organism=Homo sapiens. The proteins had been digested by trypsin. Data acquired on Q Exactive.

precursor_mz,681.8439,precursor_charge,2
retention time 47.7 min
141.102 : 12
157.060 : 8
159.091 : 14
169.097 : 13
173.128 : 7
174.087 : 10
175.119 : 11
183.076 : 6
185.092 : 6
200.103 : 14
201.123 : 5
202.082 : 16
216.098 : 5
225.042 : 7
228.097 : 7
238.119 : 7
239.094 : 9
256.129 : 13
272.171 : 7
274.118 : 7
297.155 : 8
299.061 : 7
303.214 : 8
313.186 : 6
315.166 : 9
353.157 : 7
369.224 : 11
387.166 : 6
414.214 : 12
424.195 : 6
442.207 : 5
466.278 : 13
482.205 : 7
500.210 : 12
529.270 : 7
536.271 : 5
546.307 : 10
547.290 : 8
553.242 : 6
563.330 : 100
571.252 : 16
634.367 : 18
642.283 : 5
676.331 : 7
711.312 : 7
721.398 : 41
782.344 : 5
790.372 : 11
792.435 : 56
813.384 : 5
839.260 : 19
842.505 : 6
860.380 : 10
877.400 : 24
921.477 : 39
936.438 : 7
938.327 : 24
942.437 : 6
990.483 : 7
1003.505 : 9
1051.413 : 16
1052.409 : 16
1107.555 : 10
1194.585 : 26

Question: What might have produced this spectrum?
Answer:
- APSWEASAPPPPR - confident

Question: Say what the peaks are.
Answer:
  141.102 a2
  159.091 imm W
  169.097 b2
  175.119 y1
  185.092 int. PS
  238.119 b3-H2O
  256.129 b3
  272.171 y2
  274.118 int. SW
  369.224 y3
  387.166 int. WEA
  414.214 a4
  424.195 b4-H2O
  442.207 b4
  466.278 y4
  500.210 int. PSWE
  546.307 y5-NH3
  553.242 b5-H2O
  563.330 y5
  571.252 b5
  634.367 y6
  642.283 b6
  711.312 b7-H2O
  721.398 y7
  782.344 b8-H2O
  792.435 y8
  921.477 y9
  1107.555 y10
  1194.585 y11